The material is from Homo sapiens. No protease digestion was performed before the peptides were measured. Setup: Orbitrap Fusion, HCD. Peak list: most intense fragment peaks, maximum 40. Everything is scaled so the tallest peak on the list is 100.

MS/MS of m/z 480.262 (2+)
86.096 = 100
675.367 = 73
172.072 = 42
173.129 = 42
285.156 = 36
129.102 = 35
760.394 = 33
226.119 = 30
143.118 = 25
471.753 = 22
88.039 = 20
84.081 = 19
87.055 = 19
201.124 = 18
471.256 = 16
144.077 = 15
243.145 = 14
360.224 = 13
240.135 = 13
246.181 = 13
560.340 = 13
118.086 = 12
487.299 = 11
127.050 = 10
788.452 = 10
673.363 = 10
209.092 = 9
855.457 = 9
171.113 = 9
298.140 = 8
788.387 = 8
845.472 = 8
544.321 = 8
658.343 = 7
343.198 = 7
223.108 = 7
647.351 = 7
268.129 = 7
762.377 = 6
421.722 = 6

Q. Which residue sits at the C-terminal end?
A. Valine (V)

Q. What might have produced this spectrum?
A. NGIDSINKV
Confidence in the match: very high

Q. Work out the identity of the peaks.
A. 86.096 imm(L/I); 675.367 y6+; 172.072 b2+; 173.129 int. SI-CO; 285.156 b3+; 143.118 int. GI-CO; 471.753 p-NH3++; 88.039 imm(D); 84.081 imm(K-NH3); 87.055 a1+; 201.124 int. SI; 471.256 p-H2O++; 144.077 a2+; 243.145 int. NK; 360.224 y3+; 246.181 y2+; 560.340 y5+; 118.086 y1+; 788.452 y7+; 171.113 int. GI; 845.472 y8+; 658.343 y6-NH3+; 343.198 y3-NH3+; 268.129 b3-NH3+; 421.722 b8++

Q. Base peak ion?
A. m/z: 86.096 | Ion: imm(L/I) | Description: the immonium ion of leucine or isoleucine

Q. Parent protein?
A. Structural maintenance of chromosomes protein 3 (SMC3, Q9UQE7), residues 507 to 515.

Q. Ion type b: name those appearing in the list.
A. b2, b3 and b8.